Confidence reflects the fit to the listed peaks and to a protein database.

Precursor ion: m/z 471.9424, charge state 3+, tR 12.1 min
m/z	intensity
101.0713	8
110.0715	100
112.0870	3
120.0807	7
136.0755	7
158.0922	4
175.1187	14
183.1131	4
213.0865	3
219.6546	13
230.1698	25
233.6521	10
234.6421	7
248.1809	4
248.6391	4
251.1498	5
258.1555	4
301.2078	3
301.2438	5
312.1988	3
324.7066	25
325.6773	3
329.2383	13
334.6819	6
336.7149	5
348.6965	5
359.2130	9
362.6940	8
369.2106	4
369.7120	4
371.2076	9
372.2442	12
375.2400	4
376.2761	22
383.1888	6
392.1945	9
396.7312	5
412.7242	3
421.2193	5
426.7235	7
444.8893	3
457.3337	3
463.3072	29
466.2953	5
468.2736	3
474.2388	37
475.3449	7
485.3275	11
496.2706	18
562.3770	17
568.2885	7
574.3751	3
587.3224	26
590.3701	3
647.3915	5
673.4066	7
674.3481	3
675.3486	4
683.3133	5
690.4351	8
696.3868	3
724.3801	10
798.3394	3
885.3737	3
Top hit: [TMT6plex]-EN[Deamidated]LHQVSK[TMT6plex]
ID confidence: 99%
Not ruled out: -
Chemical formula: C56[13C]8H106N14[15N]2O19; Theoretical neutral mass: 1412.8029 Da; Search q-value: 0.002; Species: Gallus gallus; Precursor neutral mass: 1412.805 Da; Order not shown by the fragments: none
Peak annotations:
m/z 101.0713: Q immonium
m/z 110.0715: H immonium
m/z 230.1698: whole tag
m/z 251.1498: internal LH
m/z 336.7149: y(4)-H2O^2
m/z 359.2130: b(1)
m/z 362.6940: b(4)^2
m/z 376.2761: y(1)
m/z 426.7235: b(5)^2
m/z 463.3072: y(2)
m/z 474.2388: b(2)
m/z 562.3770: y(3)
m/z 587.3224: b(3)
m/z 673.4066: y(4)-NH3
m/z 690.4351: y(4)
m/z 696.3868: a(4)
m/z 724.3801: b(4)

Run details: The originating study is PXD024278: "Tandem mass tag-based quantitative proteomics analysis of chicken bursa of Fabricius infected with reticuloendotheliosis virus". The sample comes from Gallus gallus. Recorded for this sample: strain: specific-pathogen-free chicken; material: bursa of Fabricius; fraction: 5. Proteins were digested with trypsin. The peptide ions were fragmented by HCD; the mass spectrometer was Q Exactive Plus.